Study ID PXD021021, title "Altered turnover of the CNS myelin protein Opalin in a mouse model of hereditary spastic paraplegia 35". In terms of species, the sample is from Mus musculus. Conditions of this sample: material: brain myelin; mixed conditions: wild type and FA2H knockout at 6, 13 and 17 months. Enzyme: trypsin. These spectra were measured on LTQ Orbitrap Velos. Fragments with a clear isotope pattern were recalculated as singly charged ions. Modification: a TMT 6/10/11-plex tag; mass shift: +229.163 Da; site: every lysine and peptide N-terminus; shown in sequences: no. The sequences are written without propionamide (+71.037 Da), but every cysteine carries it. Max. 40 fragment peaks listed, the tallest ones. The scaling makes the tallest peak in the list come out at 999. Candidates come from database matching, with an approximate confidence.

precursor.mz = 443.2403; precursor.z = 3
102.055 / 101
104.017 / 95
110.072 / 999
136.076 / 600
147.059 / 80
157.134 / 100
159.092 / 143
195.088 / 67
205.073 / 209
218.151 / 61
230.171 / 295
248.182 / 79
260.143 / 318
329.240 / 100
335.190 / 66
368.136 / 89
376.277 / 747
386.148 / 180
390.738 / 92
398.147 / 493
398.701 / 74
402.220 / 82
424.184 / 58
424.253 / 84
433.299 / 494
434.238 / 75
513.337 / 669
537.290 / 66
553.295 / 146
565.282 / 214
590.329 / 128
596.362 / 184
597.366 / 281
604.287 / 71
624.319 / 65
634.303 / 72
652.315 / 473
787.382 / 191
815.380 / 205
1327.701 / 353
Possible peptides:
1. N[+0.9840]GYSYHK, probability 0.95
Calculated monoisotopic mass: 1326.6974 Da | Mass error: +1.3 ppm | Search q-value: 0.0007 | Stretches of unproven order: N1-G2
Assignments: 110.07: immonium H, 376.28: y1, 513.34: y2, 136.08: immonium Y, 652.32: b4, 1327.70: precursor, 230.17: intact tag, 565.28: b3, 815.38: b5, 787.38: a5, 402.22: b2, 634.30: b4-H2O, 537.29: a3, 624.32: a4